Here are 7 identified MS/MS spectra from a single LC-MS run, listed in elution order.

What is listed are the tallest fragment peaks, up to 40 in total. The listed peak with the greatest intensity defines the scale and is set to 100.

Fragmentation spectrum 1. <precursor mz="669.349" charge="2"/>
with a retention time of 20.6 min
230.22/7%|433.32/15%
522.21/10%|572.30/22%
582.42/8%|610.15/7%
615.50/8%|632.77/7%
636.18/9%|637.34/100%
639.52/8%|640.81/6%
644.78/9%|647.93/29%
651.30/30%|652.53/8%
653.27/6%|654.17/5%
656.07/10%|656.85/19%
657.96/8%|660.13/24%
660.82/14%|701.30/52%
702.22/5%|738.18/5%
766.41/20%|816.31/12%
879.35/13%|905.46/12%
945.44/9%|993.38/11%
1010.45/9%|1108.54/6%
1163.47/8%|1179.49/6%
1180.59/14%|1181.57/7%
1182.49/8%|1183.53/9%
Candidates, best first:
* [TMT6plex]-YEDEINK[Acetyl]R (firm, 99%)
Mods: a TMT 6/10/11-plex tag on the N-terminus and acetylation on K7
Molecular formula: C55[13C]4H93N14[15N]O20
Explained intensity: 51%
Precursor neutral mass: 1336.683 Da
What each peak is:
522.21  b2
572.30  y4
582.42  b7++
637.34  b3
660.13  precursor-H2O++
701.30  y5
702.22  y5 isotope
766.41  b4
816.31  y6
879.35  b5
945.44  y7
993.38  b6
1163.47  b7

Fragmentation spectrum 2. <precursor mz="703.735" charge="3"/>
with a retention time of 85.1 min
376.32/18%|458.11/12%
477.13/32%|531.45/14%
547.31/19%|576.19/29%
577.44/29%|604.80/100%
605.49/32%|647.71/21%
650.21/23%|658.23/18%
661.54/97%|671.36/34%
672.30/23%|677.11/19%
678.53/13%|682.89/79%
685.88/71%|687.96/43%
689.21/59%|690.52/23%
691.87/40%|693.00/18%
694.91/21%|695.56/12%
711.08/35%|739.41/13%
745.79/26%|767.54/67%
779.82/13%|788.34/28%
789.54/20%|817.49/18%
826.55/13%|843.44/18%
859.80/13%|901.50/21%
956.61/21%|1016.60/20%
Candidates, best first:
* [TMT6plex]-LDK[Acetyl]SQIHDIVLVGGSTR (firm, 99%)
Mods: a TMT 6/10/11-plex tag on the N-terminus and acetylation on K3
Molecular formula: C89[13C]4H158N25[15N]O29
Explained intensity: 49%
Precursor neutral mass: 2108.183 Da
What each peak is:
458.11  b2
477.13  y5
547.31  b7++
576.19  y6
577.44  y11++
604.80  b8++
661.54  b9++
689.21  y7
711.08  b10++
767.54  b11++
788.34  y8
826.55  y15++
843.44  b5
901.50  y9
956.61  b6
1016.60  y10

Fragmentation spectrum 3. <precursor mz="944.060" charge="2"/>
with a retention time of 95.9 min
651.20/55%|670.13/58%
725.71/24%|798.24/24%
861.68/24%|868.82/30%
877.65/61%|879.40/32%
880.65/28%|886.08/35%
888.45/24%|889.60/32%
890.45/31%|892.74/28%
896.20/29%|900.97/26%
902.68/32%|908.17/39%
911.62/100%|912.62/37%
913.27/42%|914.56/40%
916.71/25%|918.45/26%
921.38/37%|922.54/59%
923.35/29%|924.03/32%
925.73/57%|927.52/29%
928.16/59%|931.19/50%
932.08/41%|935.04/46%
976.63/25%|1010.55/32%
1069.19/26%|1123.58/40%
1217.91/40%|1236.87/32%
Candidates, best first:
* [TMT6plex]-SHTDQLVLIFAGK[TMT6plex] (firm, 99%)
Mods: a TMT 6/10/11-plex tag on the N-terminus and a TMT 6/10/11-plex tag on K13
Molecular formula: C81[13C]8H145N19[15N]2O23
Explained intensity: 32%
Precursor neutral mass: 1886.105 Da
What each peak is:
651.20  y4
798.24  b5
877.65  y6
911.62  b6
912.62  b6 isotope
935.04  precursor-H2O++
976.63  y7
1010.55  b7
1123.58  b8
1217.91  y9
1236.87  b9

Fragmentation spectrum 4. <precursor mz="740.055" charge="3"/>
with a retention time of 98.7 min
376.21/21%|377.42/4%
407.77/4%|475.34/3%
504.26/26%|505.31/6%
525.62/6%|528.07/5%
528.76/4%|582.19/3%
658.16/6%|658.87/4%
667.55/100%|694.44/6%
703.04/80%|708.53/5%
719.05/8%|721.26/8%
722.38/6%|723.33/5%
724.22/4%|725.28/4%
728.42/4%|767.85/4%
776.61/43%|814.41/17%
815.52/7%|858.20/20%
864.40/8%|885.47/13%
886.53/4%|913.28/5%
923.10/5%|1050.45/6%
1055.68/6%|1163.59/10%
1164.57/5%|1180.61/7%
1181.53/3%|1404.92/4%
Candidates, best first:
* [TMT6plex]-SEIDM[Oxidation]NDIK[Acetyl]AFYQK[TMT6plex] (firm, 99%)
Mods: a TMT 6/10/11-plex tag on the N-terminus, oxidation on M5, acetylation on K9 and a TMT 6/10/11-plex tag on K14
Molecular formula: C93[13C]8H158N20[15N]2O31S
Explained intensity: 77%
Precursor neutral mass: 2217.143 Da
What each peak is:
376.21  y1
407.77  y4++
504.26  y2
505.31  y2 isotope
525.62  b7++
582.19  b8++
667.55  b9++ or y3
703.04  b10++
776.61  b11++
814.41  y4
815.52  y4 isotope
858.20  b12++
885.47  y5
886.53  y5 isotope
1050.45  b7
1055.68  y6
1163.59  b8
1164.57  b8 isotope

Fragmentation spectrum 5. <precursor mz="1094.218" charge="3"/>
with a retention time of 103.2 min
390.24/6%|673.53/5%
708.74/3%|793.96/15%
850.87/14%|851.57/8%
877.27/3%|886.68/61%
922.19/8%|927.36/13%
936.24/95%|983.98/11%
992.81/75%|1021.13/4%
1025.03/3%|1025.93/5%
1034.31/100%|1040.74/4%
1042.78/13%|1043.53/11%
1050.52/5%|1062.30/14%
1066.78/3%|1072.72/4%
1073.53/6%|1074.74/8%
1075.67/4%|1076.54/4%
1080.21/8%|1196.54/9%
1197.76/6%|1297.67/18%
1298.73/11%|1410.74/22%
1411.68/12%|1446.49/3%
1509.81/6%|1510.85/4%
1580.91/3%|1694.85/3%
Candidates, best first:
* [TMT6plex]-ETAENYLGHTAK[Acetyl]NAVITVPAYFNDSQR (good, 90%)
Mods: a TMT 6/10/11-plex tag on the N-terminus and acetylation on K12
Molecular formula: C142[13C]4H223N38[15N]O47
Explained intensity: 83%
Precursor neutral mass: 3279.632 Da
What each peak is:
390.24  y3
673.53  b10++
708.74  b11++
793.96  b12++
850.87  b13++
886.68  b14++
927.36  b15-H2O++ or b15-NH3++
936.24  b15++
983.98  b16-H2O++ or b16-NH3++
992.81  b16++
1034.31  b17-H2O++
1042.78  b17++
1050.52  b7
1196.54  y10
1297.67  y11
1298.73  y11 isotope
1410.74  y12
1411.68  y12 isotope
1446.49  b24++
1509.81  y13
1510.85  y13 isotope
1580.91  y14
1694.85  y15

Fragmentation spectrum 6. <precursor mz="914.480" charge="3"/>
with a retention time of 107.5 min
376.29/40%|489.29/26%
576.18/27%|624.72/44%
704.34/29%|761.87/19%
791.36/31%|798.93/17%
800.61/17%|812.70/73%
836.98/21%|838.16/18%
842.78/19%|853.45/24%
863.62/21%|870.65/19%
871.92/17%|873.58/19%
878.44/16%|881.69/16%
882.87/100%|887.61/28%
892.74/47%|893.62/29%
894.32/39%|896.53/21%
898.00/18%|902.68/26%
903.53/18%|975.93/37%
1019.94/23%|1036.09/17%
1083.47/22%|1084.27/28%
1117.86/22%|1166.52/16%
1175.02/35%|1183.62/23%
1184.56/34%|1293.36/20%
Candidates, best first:
* [TMT6plex]-EAYPEEAYIADLDAK[Acetyl]SGASLK[TMT6plex] (good, 90%)
Mods: a TMT 6/10/11-plex tag on the N-terminus, acetylation on K15 and a TMT 6/10/11-plex tag on K21
Molecular formula: C117[13C]8H195N25[15N]2O41
Explained intensity: 21%
Precursor neutral mass: 2740.418 Da
What each peak is:
376.29  y1
489.29  y2
576.18  y3
704.34  y5
791.36  y6
975.93  b15++
1019.94  b16++
1083.47  b18++

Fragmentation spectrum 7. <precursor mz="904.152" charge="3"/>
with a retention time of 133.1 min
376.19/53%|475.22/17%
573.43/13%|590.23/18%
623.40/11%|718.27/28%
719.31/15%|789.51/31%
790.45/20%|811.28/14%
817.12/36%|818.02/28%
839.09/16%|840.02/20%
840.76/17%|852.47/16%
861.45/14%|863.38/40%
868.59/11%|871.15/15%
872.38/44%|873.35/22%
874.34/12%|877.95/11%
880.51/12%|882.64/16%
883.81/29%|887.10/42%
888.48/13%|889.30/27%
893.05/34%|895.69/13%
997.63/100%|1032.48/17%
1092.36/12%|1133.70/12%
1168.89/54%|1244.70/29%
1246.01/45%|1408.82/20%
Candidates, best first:
* [TMT6plex]-VTDDLVC[Carbamidomethyl]LVYK[Acetyl]TDQAQDVK[TMT6plex] (firm, 99%)
Mods: a TMT 6/10/11-plex tag on the N-terminus, carbamidomethylation on C7, acetylation on K11 and a TMT 6/10/11-plex tag on K19
Molecular formula: C113[13C]8H198N26[15N]2O39S
Explained intensity: 31%
Precursor neutral mass: 2709.434 Da
What each peak is:
376.19  y1
475.22  y2
590.23  y3
718.27  y4
719.31  y4 isotope
789.51  b11++ or y5
840.02  y12++ or b12++
872.38  b6
873.35  b6 isotope
888.48  b13-H2O++
1032.48  y7 or b7
1244.70  b9

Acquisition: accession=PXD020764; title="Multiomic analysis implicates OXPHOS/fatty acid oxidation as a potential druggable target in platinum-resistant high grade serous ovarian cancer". The sample derives from Homo sapiens. The sample: material: cells; health: high grade serous ovarian cancer; extract: acetyl-lysine peptide enrichment (acetylome); multiplexed conditions: cell line pairs (platinum-sensitive and resistant), carboplatin 8 h, 24 h or vehicle, plus bridge channel. Protease for the digest: trypsin. MS instrument: Orbitrap Fusion | fragmentation: CID. MS2 resolution: low (0.5 m/z tolerance).